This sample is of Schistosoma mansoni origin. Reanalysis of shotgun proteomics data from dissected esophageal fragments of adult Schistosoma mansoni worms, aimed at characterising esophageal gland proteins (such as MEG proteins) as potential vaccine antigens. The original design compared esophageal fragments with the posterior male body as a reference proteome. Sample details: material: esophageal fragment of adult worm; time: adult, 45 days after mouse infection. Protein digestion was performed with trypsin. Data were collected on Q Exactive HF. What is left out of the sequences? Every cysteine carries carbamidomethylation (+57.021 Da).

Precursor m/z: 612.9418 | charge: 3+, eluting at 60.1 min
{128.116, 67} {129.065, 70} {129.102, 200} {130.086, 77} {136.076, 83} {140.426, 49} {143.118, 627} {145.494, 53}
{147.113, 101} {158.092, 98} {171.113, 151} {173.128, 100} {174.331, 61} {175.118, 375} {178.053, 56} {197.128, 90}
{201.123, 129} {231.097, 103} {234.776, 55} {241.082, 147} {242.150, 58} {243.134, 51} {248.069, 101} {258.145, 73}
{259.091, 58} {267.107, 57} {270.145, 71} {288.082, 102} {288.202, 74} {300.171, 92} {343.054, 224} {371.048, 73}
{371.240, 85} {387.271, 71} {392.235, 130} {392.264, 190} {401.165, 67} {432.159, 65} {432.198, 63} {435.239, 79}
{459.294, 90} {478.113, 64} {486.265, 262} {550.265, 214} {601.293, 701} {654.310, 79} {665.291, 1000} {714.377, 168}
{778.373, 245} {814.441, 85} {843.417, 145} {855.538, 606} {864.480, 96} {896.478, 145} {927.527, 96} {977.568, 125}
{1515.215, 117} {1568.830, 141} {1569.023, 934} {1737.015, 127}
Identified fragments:
ion	m/z
y1	175.118
y2	288.202
y3	435.239
y4	550.265
y5	665.291
y6	778.373
b2	171.113
y1-NH3	158.092
y3-CH4SO	371.240
y4-CH4SO	486.265
y5-CH4SO	601.293
y6-CH4SO	714.377
y7-CH4SO	843.417
b7-H2O	654.310
a2	143.118
int(GDD)	288.082
int(LGDD)	401.165
Candidate: GLGDDLTEEEIDDM(+15.99)IR
How sure: 0.90
Modifications: oxidation on M14; Chemical formula: C74H121N19O33S; Calculated mass: 1835.8095 Da; Precursor mass error: -3.2 ppm; Explained intensity: 45%; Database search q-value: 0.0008; Observed mass: 1835.804 Da; Order taken from the database: G1-L2, G3-E10